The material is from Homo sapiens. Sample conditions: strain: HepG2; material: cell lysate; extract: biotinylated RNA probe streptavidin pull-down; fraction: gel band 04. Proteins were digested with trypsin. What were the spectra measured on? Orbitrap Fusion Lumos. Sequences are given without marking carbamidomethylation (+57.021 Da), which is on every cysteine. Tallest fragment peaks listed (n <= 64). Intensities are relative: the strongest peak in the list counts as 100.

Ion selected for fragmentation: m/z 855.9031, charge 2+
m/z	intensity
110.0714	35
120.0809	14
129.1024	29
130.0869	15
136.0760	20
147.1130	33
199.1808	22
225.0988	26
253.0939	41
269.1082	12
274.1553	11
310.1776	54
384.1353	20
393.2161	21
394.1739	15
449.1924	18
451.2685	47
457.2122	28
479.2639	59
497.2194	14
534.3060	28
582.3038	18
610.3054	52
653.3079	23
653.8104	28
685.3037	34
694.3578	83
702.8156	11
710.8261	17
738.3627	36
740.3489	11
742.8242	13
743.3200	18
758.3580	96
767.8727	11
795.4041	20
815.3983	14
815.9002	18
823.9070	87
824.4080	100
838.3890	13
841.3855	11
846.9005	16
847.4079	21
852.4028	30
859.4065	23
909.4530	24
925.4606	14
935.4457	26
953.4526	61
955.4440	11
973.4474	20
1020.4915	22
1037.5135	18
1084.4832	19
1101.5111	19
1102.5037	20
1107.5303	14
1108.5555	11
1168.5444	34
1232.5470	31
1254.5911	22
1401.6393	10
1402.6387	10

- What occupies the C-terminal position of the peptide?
  That is lysine (K).

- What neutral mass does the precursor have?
  1709.792 Da, the result of (m/z minus 1.00728) times 2.

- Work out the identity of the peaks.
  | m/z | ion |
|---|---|
| 147.1130 | y1 +K |
| 310.1776 | y2 +Y |
| 457.2122 | y3 +M(ox) |
| 758.3580 | y6 +PGF |
| 859.4065 | y7 +T |
| 973.4474 | y8 +N |
| 1101.5111 | y9 +Q |
| 1232.5470 | y10 +M |
| 685.3037 | y11++ +H |
| 742.8242 | y12++ +D |
| 479.2639 | b4 |
| 610.3054 | b5 +M |
| 738.3627 | b6 +Q |
| 852.4028 | b7 +N |
| 953.4526 | b8 +T |
| 1107.5303 | b10 +PG |
| 1254.5911 | b11 +F |
| 1401.6393 | b12 +M(ox) |
| 129.1024 | y1-H2O |
| 130.0869 | y1-NH3 |
| 393.2161 | y3-CH4SO |
| 694.3578 | y6-CH4SO |
| 795.4041 | y7-CH4SO |
| 841.3855 | y7-H2O |
| 909.4530 | y8-CH4SO |
| 955.4440 | y8-H2O |
| 1037.5135 | y9-CH4SO |
| 1084.4832 | y9-NH3 |
| 1168.5444 | y10-CH4SO |
| 653.3079 | y11-CH4SO++ |
| 710.8261 | y12-CH4SO++ |
| 935.4457 | b8-H2O |
| 199.1808 | a2 |
| 451.2685 | a4 |
| 824.4080 | a7 |
| 925.4606 | a8 |
| 823.9070 | precursor-CH4SO++ |
| 846.9005 | precursor-H2O++ |
| 225.0988 | internal DH-CO |
| 253.0939 | internal DH |
| 269.1082 | internal HM |
| 384.1353 | internal DHM |
| 497.2194 | internal LDHM |
| 110.0714 | imm H |
| 120.0809 | imm F |
| 136.0760 | imm Y |
| 653.8104 | y11-CH4SO++ isotope |
| 743.3200 | y12++ isotope |
| 847.4079 | precursor-H2O++ isotope |
| 1402.6387 | b12 isotope |

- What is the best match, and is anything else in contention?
  1. LLDHMQNTPGFM(ox)YK	very high

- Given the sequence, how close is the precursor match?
  m/z calculated: 855.9026. Resulting error: +0.6 ppm.